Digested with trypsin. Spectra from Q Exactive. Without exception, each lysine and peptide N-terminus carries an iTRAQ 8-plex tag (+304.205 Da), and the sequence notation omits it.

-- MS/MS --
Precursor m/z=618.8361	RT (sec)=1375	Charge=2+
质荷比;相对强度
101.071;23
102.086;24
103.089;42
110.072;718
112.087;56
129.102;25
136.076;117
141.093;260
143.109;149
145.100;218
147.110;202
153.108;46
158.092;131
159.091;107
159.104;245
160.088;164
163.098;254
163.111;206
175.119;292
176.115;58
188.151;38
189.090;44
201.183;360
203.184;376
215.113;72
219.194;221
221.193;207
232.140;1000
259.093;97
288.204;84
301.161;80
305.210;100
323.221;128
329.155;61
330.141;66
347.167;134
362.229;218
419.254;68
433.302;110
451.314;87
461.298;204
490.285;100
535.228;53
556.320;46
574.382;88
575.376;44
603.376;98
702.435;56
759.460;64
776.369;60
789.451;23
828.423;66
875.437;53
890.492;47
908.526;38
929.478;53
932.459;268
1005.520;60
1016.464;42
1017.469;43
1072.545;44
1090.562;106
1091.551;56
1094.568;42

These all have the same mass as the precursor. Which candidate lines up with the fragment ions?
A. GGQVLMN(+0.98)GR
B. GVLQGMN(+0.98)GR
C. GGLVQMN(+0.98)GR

B, i.e. GVLQGMN(+0.98)GR.

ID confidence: 0.99
Marked peaks:
- 101.07: imm(Q)
- 112.09: imm(R-NH3)
- 158.09: y1-NH3
- 175.12: y1
- 215.11: y2-NH3
- 232.14: y2
- 305.21: intact tag
- 329.16: y3-H2O
- 330.14: y3-NH3
- 347.17: y3
- 362.23: b1
- 433.30: a2
- 461.30: b2
- 535.23: y5
- 574.38: b3
- 702.44: b4
- 759.46: b5
- 776.37: y7
- 875.44: y8
- 890.49: b6
- 1005.52: b7